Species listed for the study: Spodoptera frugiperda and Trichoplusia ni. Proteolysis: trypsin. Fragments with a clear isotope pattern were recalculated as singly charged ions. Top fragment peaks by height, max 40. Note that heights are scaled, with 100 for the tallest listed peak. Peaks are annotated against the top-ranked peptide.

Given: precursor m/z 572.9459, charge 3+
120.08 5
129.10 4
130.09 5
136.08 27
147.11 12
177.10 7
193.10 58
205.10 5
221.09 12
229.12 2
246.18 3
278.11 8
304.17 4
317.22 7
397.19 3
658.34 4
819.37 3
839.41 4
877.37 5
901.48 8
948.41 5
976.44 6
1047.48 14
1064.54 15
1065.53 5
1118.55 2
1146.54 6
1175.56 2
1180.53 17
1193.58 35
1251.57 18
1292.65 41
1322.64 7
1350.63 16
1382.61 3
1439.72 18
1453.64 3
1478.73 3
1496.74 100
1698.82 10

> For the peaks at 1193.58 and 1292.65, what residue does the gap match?
The two peaks differ by 99.07; this matches valine (V), residue mass 99.07.

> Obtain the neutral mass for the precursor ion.
Result 1715.816 Da; calc: (m/z − 1.00728) × 3.

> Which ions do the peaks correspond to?
m/z 120.08: immonium F
m/z 129.10: y1-H2O
m/z 130.09: y1-NH3
m/z 136.08: immonium Y
m/z 147.11: y1
m/z 177.10: internal GF-CO
m/z 193.10: a2
m/z 205.10: internal GF
m/z 221.09: b2
m/z 229.12: internal VE
m/z 246.18: y2
m/z 278.11: b3
m/z 304.17: internal GFV
m/z 317.22: y3
m/z 658.34: y6
m/z 901.48: y8
m/z 1064.54: y9
m/z 1175.56: y10-H2O
m/z 1193.58: y10
m/z 1292.65: y11
m/z 1382.61: b12-H2O
m/z 1439.72: y12
m/z 1453.64: b13-H2O
m/z 1478.73: y13-H2O
m/z 1496.74: y13

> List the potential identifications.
{"GYGFVEYSRPEDAVK": "99%"}

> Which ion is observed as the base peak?
m/z 1496.74 is y13: the last 13 residues (GFVEYSRPEDAVK), charge 1+.

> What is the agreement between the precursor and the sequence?
With a calculated m/z of 572.9458, the error comes to +0.2 ppm.